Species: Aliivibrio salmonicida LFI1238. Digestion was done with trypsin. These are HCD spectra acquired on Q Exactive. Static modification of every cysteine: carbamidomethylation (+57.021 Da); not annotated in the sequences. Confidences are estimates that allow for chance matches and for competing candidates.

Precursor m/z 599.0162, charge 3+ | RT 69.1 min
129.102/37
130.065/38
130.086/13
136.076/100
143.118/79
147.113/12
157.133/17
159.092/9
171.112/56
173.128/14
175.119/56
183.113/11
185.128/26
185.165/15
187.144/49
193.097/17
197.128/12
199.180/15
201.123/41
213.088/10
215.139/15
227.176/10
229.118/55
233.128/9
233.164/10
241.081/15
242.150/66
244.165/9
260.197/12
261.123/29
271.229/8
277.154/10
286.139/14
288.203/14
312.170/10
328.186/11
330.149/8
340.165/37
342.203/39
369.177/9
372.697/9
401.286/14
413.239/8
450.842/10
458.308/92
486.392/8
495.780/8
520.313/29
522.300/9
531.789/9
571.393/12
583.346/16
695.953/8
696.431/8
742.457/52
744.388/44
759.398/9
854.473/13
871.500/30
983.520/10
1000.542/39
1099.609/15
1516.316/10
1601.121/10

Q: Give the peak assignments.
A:
- 175.119: y1 +R
- 288.203: y2 +I
- 401.286: y3 +L
- 458.308: y4 +G
- 571.393: y5 +L
- 742.457: y7 +GN
- 871.500: y8 +E
- 1000.542: y9 +E
- 1099.609: y10 +V
- 171.112: b2 +GL
- 242.150: b3 +A
- 583.346: b6 +LLD
- 696.431: b7 +L
- 854.473: y8-NH3
- 983.520: y9-NH3
- 143.118: a2
- 328.186: int. DLV
- 342.203: int. LLD
- 413.239: int. ALLD

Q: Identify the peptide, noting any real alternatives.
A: GLALLDLVEEGNLGLIR (prob. 99%)

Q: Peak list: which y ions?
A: y1, y2, y3, y4, y5, y7, y8, y9 and y10.

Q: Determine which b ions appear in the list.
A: b2, b3, b6 and b7.

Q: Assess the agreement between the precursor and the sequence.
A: The calculated m/z is 599.0156, so the error is +0.9 ppm.